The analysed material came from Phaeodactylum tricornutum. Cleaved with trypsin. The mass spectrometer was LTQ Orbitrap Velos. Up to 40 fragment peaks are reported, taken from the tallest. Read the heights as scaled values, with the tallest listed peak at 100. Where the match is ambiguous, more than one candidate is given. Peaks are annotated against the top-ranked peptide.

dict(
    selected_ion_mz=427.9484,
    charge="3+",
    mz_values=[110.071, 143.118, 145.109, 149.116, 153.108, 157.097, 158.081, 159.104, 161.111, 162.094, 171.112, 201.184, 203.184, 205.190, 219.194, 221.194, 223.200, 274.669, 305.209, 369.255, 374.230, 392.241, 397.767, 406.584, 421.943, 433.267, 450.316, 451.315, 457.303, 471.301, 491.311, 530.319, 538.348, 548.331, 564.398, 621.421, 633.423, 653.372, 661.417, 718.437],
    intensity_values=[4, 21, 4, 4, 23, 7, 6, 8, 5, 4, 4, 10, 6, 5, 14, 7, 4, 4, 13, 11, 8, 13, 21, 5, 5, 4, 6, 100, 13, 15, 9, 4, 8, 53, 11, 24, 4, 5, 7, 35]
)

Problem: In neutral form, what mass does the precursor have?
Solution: Neutral mass = 3 × (m/z − 1.00728) = 1280.823 Da.

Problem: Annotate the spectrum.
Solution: 451.315 is y1+, 564.398 is y2+, 621.421 is y3+, 392.241 is b1+, 491.311 is b2+, 548.331 is b3+, 661.417 is b4+, 718.437 is b5+, 530.319 is b3-H2O+, 633.423 is a4+, 421.943 is precursor-H2O+++, 143.118 is internal GL-CO, 157.097 is internal VG, 171.112 is internal GL, 305.209 is cleaved tag

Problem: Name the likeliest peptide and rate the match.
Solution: [+304.2054]-SVGLGIK[+304.2054] (prob. 98%)

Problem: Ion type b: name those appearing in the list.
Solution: b1, b2, b3, b4 and b5.

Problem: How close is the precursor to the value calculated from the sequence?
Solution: Expected m/z 427.9499; deviation -3.4 ppm.

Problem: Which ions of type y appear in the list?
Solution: y1, y2 and y3.

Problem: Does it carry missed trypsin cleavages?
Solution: Missed sites: 0.